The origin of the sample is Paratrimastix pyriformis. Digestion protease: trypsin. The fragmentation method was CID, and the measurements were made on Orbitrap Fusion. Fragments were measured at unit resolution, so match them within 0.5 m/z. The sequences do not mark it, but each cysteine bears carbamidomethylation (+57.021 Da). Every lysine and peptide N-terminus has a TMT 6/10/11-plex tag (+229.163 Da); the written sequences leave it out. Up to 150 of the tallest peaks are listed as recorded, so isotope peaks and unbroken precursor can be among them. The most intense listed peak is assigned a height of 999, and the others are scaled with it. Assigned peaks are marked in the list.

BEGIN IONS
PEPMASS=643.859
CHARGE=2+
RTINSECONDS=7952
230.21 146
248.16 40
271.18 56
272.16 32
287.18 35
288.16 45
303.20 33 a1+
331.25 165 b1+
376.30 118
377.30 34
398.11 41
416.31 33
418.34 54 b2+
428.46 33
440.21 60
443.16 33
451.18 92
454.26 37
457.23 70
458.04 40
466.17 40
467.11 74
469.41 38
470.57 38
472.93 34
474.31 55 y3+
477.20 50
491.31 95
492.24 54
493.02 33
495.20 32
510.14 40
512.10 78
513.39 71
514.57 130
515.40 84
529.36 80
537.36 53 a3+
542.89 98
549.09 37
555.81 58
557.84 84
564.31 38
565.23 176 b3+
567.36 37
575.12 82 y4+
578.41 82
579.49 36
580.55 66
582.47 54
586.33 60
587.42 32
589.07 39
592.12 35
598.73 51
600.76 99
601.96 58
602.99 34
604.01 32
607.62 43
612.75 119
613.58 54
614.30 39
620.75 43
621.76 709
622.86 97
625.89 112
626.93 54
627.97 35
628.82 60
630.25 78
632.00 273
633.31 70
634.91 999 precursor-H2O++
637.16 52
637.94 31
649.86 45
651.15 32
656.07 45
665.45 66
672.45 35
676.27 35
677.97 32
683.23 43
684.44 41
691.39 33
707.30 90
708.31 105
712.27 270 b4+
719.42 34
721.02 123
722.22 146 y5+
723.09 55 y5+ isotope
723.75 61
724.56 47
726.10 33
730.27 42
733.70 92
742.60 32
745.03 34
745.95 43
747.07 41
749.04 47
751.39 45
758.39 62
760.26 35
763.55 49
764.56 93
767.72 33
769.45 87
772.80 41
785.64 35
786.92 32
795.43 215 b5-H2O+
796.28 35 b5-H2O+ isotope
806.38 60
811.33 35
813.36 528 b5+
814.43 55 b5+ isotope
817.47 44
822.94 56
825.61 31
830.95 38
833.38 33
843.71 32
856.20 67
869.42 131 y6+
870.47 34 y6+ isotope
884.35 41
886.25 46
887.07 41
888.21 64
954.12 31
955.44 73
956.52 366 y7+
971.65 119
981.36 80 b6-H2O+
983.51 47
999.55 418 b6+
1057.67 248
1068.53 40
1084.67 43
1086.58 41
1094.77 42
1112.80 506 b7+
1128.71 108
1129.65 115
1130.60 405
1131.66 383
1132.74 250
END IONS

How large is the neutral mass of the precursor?
From (m/z − 1.00728) × 2 we get 1285.703 Da.

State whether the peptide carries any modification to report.
Modifications to report: none.

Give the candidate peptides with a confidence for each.
TSFFTWLR (confidence 0.99)

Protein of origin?
Exportin-T (PAPYR_693, A0ABQ8UU86), residues 84 to 91.